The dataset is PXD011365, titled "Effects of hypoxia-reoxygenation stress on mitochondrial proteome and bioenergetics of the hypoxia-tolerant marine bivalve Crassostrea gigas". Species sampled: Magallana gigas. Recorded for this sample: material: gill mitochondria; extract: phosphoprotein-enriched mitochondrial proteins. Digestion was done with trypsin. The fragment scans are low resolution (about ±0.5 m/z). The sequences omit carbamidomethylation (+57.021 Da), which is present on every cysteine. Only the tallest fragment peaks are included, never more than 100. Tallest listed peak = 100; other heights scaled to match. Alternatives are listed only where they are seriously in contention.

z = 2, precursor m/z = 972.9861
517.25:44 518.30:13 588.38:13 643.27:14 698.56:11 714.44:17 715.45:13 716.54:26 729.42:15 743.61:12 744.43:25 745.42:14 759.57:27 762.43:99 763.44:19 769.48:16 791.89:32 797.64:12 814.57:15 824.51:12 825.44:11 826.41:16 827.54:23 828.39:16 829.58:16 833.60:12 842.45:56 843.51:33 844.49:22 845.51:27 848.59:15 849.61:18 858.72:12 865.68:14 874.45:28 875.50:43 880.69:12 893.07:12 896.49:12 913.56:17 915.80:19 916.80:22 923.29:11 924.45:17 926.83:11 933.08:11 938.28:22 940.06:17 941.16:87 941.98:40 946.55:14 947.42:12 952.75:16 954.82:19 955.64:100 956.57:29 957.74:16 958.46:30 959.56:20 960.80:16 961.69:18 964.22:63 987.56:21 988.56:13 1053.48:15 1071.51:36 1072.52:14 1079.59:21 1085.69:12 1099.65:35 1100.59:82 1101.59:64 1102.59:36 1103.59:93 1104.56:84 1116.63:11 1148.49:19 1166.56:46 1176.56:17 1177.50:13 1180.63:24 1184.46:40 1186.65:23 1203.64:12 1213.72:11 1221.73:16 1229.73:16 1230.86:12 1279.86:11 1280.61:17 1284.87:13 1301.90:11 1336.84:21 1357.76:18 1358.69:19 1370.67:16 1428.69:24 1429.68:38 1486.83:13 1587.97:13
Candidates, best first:
1. GHYTEGAELIDSALDVVR (confidence 99%)
Chemical formula: C84H133N23O30; Monoisotopic mass: 1943.9589 Da; Mass error: -0.6 ppm; Cleavages seen: 8 of 17; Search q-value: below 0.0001; Measured neutral mass: 1943.958 Da
Ions assigned:
y7: 759.57
y8: 874.45
y9: 987.56
y10: 1100.59
y11: 1229.73
y13: 1357.76
y14: 1486.83
y15: 1587.97
b5: 588.38
b9: 958.46
b10: 1071.51
b11: 1186.65
b10-H2O: 1053.48
precursor-H2O 2+: 964.22
b9 iso1: 959.56
y9 iso1: 988.56
b10 iso1: 1072.52
y10 iso1: 1101.59
y11 iso1: 1230.86